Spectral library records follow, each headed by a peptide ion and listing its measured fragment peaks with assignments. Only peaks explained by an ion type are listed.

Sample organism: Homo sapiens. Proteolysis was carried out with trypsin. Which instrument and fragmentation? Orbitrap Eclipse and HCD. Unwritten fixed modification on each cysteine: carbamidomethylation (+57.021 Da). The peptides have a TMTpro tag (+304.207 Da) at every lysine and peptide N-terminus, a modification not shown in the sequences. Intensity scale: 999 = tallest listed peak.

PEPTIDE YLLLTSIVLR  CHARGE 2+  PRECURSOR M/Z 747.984
136.076 155 imm Y
158.092 135 y1-NH3
175.119 999 y1
271.176 205 y2-NH3
305.214 376 tag ion
440.283 365 a1
468.278 494 b1
581.362 482 b2
587.387 201 y5
688.431 366 y6
694.446 967 b3
801.518 485 y7
807.529 417 b4
890.568 194 b5-H2O
977.598 364 b6-H2O
1027.684 583 y9
1090.684 202 b7-H2O
Chance of being right: 0.99

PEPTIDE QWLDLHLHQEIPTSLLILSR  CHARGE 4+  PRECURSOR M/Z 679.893
110.071 566 imm H
159.091 254 imm W
175.119 336 y1
199.180 177 internal-LL-CO
201.123 85 internal-SL
227.175 202 internal-LL
245.124 157 y2-NH3
251.150 155 internal-LH
262.151 173 y2
266.124 168 internal-HQ
314.207 157 internal-SLL
358.208 151 y3-NH3
366.177 100 internal-DLH
375.235 426 y3
377.157 131 internal-HQE-H2O
395.167 152 internal-HQE
399.223 106 internal-IPTS
433.273 578 b1
488.319 719 y4
492.607 92 b9+++
492.941 107 b9+++ 13C
508.250 130 internal-LHQE
512.306 86 internal-PTSLL
535.622 143 b10+++
549.307 337 b6++
549.808 357 b6++ 13C
591.357 135 a2
601.403 823 y5
605.849 176 b7++
619.352 400 b2
674.378 281 b8++
674.881 343 b8++ 13C
714.487 180 y6
732.438 87 b3
738.408 346 b9++
801.518 550 y7
802.929 672 b10++
803.430 838 b10++ 13C
847.463 853 b4
859.470 195 b11++
859.971 276 b11++ 13C
902.566 472 y8
960.547 597 b5
981.604 190 y9-H2O
999.619 999 y9
1069.606 104 a6
1097.604 243 b6
1210.689 253 b7
Chance of being right: 0.99